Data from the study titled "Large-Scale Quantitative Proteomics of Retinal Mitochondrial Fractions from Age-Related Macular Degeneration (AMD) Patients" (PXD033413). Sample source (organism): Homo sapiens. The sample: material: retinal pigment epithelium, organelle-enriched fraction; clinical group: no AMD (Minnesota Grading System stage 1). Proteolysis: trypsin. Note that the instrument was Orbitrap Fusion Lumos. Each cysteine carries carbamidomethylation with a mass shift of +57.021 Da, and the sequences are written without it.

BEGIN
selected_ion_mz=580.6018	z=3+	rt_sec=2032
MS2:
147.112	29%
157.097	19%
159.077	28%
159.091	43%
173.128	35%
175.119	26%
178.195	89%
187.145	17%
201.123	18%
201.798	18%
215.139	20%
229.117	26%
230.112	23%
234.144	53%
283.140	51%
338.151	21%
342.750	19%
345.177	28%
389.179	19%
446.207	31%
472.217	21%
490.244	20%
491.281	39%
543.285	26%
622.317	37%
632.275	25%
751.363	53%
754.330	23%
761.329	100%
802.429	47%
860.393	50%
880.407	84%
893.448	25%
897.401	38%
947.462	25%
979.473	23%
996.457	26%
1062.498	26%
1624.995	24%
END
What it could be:
1. YD(-18.01)GKWEVEEMKESK (prob. 80%)
2. YDGKWE(-18.01)VEEMKESK (prob. 5%)
Protein match: Calnexin (CANX, P27824)
Location: 100-113
Organism: Homo sapiens
Fragment ions for the first candidate:
* 147.112 = y1+
* 159.091 = imm W
* 201.123 = internal EV-CO
* 229.117 = internal EV
* 234.144 = y2+
* 283.140 = internal D(-18.01)GK
* 345.177 = y3-H2O+
* 446.207 = b4+
* 490.244 = y8++
* 491.281 = y4+
* 622.317 = y5+
* 632.275 = b5+
* 751.363 = y6+
* 761.329 = b6+
* 860.393 = b7+
* 880.407 = y7+
* 979.473 = y8+